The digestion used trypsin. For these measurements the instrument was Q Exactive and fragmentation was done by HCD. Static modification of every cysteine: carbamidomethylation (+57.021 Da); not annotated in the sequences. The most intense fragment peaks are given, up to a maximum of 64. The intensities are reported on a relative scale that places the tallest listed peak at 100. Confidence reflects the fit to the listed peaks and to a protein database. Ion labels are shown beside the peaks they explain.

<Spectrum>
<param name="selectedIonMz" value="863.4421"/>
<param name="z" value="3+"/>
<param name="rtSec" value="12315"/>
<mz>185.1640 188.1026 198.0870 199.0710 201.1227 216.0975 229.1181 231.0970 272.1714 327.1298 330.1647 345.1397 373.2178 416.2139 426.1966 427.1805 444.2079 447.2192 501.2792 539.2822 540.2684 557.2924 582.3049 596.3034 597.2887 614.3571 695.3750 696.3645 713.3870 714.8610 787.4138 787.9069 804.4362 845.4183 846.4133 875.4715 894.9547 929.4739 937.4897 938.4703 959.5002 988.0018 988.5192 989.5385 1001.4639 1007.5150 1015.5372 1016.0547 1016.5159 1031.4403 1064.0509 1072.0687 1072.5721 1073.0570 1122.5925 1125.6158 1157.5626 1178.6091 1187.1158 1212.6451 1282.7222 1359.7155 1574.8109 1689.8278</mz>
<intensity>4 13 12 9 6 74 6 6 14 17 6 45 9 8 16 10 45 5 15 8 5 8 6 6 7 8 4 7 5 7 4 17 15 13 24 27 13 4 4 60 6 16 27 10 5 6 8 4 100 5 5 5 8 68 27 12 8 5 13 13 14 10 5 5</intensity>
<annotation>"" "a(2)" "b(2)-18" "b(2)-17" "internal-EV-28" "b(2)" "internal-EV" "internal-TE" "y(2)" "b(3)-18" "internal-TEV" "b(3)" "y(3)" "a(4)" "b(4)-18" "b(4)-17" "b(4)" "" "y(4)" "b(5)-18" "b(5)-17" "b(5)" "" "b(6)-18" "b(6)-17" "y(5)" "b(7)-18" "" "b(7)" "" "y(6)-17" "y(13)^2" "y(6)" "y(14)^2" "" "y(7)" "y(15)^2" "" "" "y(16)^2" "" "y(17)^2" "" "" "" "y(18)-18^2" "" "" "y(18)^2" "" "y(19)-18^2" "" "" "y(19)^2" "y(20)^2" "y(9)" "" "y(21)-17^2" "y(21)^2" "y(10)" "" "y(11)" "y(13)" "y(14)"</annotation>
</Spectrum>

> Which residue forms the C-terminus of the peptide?
Arginine (R)

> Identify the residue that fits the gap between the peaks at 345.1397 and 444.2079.
The separation is 99.0682, consistent with valine (V) at residue mass 99.0684.

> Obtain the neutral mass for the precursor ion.
2587.304 Da, the result of (m/z minus 1.00728) times 3.

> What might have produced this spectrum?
{"NTEVLGVSVDSQFSHLAW[Trp->Kynurenin]IQTPR": "90%"}